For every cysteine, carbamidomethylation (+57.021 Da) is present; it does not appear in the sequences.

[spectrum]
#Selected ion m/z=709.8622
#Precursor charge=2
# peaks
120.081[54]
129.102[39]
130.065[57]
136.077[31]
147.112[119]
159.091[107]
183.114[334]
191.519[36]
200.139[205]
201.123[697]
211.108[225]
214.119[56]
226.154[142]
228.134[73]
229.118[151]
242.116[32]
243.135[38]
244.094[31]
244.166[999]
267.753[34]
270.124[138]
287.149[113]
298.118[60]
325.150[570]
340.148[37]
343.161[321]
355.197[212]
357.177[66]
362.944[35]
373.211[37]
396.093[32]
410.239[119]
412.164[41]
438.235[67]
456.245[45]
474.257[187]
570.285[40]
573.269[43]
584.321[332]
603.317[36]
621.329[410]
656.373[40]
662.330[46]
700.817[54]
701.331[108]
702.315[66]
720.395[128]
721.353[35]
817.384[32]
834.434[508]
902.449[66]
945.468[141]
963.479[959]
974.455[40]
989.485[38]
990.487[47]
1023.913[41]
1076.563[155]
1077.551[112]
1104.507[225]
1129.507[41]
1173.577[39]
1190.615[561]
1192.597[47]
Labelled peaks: 147.112 y1 +K, 244.166 y2 +P, 373.211 y3 +E, 474.257 y4 +T, 621.329 y5 +F, 720.395 y6 +V, 834.434 y7 +N, 963.479 y8 +E, 1076.563 y9 +L, 1190.615 y10 +N, 229.118 b2 +EV, 343.161 b3 +N, 456.245 b4 +L, 945.468 b8, 129.102 y1-H2O, 226.154 y2-H2O, 355.197 y3-H2O, 603.317 y5-H2O, 1173.577 y10-NH3, 211.108 b2-H2O, 325.150 b3-H2O, 438.235 b4-H2O, 201.123 a2, 200.139 internal NL-CO, 214.119 internal VN, 228.134 internal NL, 243.135 internal LE, 244.094 internal EN, 357.177 internal NLE, 120.081 Imm-F
Best match: EVNLENVFTEPK
Match confidence: 0.99
Chemical formula: C63H99N15O22
Mass error: +0.7 ppm
Intensity explained: 73%
Bond coverage: 10 of 11
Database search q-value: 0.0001
Stretches of unproven order: E1-V2

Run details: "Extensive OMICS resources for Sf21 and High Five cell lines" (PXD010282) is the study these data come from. The study's record names Spodoptera frugiperda and Trichoplusia ni. Sample conditions: strain: High Five; material: cells; extract: tryptic peptides, high pH reversed-phase prefractionated; method: MaxQuant Andromeda peak list, HCD FTMS. Proteolysis: trypsin. Fragment peaks have been charge-reduced to 1+ wherever their charge could be determined.